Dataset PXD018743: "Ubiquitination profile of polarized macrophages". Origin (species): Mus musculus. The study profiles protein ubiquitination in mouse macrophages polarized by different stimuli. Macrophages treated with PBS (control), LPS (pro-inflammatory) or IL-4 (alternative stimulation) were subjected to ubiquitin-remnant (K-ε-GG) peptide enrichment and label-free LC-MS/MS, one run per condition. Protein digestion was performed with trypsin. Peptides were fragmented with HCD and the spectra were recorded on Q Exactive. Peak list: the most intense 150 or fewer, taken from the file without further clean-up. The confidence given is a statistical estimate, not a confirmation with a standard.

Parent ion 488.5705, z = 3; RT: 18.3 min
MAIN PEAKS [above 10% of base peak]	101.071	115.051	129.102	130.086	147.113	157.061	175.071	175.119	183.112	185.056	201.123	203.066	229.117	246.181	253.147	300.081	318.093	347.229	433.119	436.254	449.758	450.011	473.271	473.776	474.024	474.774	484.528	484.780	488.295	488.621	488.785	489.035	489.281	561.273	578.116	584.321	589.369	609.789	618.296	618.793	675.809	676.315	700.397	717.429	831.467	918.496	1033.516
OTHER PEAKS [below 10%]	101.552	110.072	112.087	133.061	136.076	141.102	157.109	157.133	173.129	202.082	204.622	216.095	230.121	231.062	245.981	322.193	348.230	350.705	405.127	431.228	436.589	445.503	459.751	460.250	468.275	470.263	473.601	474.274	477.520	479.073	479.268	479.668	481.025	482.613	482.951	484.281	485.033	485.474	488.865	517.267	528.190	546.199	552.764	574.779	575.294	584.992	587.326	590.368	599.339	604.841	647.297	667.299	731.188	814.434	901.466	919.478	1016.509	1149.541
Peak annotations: 101.071: Imm-Q; 129.102: y1-H2O; 130.086: y1-NH3; 147.113: y1; 175.071: internal DS-CO; 185.056: internal DS-H2O; 201.123: a2; 202.082: internal SN; 203.066: internal DS; 229.117: b2; 230.121: b2 isotope; 231.062: internal DD; 246.181: y2; 300.081: internal DSD-H2O; 318.093: internal DSD; 347.229: y3; 348.230: y3 isotope; 350.705: y5-NH3^2+; 405.127: internal SDDS; 433.119: internal DSDD; 459.751: y7^2+; 460.250: y7^2+ isotope; 517.267: y8^2+; 528.190: b5-H2O; 546.199: b5; 574.779: y9^2+; 589.369: y4; 590.368: y4 isotope; 609.789: y10-NH3^2+; 618.296: y10^2+; 667.299: y11-NH3^2+; 675.809: y11^2+; 676.315: y11^2+ isotope; 700.397: y5-NH3; 717.429: y5; 814.434: y6-NH3; 831.467: y6; 901.466: y7-NH3; 918.496: y7; 1016.509: y8-NH3; 1033.516: y8
Best match: LDSDDSNQK[+114.0429]TVK
ID confidence: 0.99
Mods: a diglycine remnant of ubiquitin on K9
Chemical formula: C58H98N18O26
Explained intensity: 51%
Backbone bonds with an ion: 11 of 11
From protein: Ubiquitin-associated protein 1 (Ubap1, Q8BH48)
Position in protein: 271-282
Organism: Mus musculus
Observed mass: 1462.690 Da